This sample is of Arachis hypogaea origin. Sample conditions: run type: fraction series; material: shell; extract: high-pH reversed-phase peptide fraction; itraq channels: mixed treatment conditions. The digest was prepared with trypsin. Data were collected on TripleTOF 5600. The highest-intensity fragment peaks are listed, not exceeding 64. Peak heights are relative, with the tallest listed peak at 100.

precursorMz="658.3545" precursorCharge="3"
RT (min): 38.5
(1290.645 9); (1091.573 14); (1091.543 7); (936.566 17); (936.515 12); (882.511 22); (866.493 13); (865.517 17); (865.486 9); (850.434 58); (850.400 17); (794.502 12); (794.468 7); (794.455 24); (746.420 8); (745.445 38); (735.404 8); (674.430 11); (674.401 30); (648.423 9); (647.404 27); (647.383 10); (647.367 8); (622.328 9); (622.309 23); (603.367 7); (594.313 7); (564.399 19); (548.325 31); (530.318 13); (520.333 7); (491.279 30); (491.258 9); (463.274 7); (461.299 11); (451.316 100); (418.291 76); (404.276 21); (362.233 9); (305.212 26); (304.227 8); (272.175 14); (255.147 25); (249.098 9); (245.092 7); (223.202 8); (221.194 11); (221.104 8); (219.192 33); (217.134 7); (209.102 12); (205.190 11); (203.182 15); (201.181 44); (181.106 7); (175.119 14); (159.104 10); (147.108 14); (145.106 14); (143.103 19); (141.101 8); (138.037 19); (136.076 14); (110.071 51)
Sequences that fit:
1. (+304.21)-GEMLDLQHAAAFLPR - 0.99
Share of listed intensity explained: 33% | Observed mass: 1972.042 Da | Residues the ladder does not order: L6-Q7, A11-L13
Identified fragments: 175.119 -> y1 | 272.175 -> y2 | 603.367 -> y5 | 674.401 -> y6 | 745.445 -> y7 | 882.511 -> y8 | 362.233 -> b1 | 491.279 -> b2 | 622.309 -> b3 | 735.404 -> b4 | 850.434 -> b5 | 1091.573 -> b7 | 255.147 -> y2-NH3 | 463.274 -> a2 | 594.313 -> a3 | 110.071 -> imm. H | 305.212 -> tag ion